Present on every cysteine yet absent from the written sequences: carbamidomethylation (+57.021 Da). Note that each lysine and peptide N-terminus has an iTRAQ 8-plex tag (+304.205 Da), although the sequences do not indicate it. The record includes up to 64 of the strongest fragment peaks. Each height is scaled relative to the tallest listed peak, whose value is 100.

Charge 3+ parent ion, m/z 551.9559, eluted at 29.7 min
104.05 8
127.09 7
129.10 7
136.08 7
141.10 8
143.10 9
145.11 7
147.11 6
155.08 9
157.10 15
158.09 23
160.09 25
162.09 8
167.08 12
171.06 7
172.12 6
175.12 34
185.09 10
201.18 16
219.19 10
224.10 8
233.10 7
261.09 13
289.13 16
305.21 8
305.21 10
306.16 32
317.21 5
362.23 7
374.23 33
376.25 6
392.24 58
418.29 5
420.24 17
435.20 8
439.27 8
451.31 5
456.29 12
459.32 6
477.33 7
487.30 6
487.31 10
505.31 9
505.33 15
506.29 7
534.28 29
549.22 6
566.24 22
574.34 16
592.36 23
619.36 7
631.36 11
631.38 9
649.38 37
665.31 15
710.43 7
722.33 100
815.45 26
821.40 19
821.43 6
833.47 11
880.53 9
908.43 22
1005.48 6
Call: SISGPSVGVMEMR (firm, 99%)
Mods: only the fixed ones
Molecular formula: C62[13C]7H120N19[15N]O22S2
Calculated monoisotopic mass: 1652.8533 Da
Precursor error: -4.5 ppm
Cleavages seen: 12 of 12
Protein: Nucleoporin NUP35 (Nup35, Q8R4R6)
Position in protein: 53-65
Precursor neutral mass: 1652.846 Da
Order not fixed by the main ion series: none
Fragment annotation:
m/z 104.05: immonium M
m/z 127.09: GP-28 internal
m/z 129.10: VG-28 internal
m/z 155.08: GP internal
m/z 157.10: VG internal
m/z 158.09: y1-17
m/z 175.12: y1
m/z 185.09: PS internal
m/z 233.10: ME-28 internal
m/z 261.09: ME internal
m/z 289.13: y2-17
m/z 305.21: cleaved tag
m/z 306.16: y2
m/z 392.24: b1
m/z 435.20: y3
m/z 477.33: a2
m/z 487.31: b2-18
m/z 505.33: b2
m/z 549.22: y4-17
m/z 566.24: y4
m/z 574.34: b3-18
m/z 592.36: b3
m/z 631.38: b4-18
m/z 649.38: b4
m/z 665.31: y5
m/z 722.33: y6
m/z 815.45: b6-18
m/z 821.40: y7
m/z 833.47: b6
m/z 908.43: y8
m/z 1005.48: y9

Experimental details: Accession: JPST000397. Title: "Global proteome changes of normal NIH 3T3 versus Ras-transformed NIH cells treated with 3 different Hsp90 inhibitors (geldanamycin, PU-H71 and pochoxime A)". This sample is of Mus musculus origin. Experimental condition: material: cultured fibroblast cells; time: 24 h treatment; medium: DMEM with 10% fetal bovine serum; mixed in run: normal NIH-3T3 and Ras-transformed NIH-3T3 cells treated with vehicle (DMSO), geldanamycin, PU-H71 or pochoxime A. Enzyme: trypsin. MS used: TripleTOF 5600.